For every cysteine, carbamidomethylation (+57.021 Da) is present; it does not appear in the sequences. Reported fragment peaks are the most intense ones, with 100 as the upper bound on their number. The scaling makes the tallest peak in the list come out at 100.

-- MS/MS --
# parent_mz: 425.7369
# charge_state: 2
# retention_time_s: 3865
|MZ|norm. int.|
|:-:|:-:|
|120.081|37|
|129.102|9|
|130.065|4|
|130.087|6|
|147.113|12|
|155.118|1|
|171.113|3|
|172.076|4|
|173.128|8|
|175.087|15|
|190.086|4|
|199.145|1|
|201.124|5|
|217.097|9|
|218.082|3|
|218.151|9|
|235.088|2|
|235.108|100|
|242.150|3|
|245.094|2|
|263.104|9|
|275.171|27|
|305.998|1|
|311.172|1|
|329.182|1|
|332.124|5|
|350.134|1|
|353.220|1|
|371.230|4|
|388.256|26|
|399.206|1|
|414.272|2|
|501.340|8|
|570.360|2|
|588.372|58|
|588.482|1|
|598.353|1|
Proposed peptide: DFSILGAK
Match probability: 99%
Modifications: none; Theoretical neutral mass: 849.4596 Da; Mass error: -0.4 ppm; Intensity explained: 84%; Bonds covered: 6 of 7; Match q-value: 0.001; Neutral mass: 849.459 Da
Interpreted peaks: 147.113 (y1) | 218.151 (y2) | 275.171 (y3) | 388.256 (y4) | 501.340 (y5) | 588.372 (y6) | 263.104 (b2) | 350.134 (b3) | 129.102 (y1-H2O) | 130.087 (y1-NH3) | 201.124 (y2-NH3) | 371.230 (y4-NH3) | 570.360 (y6-H2O) | 245.094 (b2-H2O) | 332.124 (b3-H2O) | 235.108 (a2) | 171.113 (int(LG)) | 242.150 (int(LGA)) | 120.081 (Imm-F)

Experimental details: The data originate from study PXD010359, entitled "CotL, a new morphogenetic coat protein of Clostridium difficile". Organism of origin: Clostridioides difficile 630. Sample conditions: strain: 630; material: spores; extract: total spore proteins, urea 8 M. The digestion used trypsin. Which instrument and fragmentation? Q Exactive HF and HCD.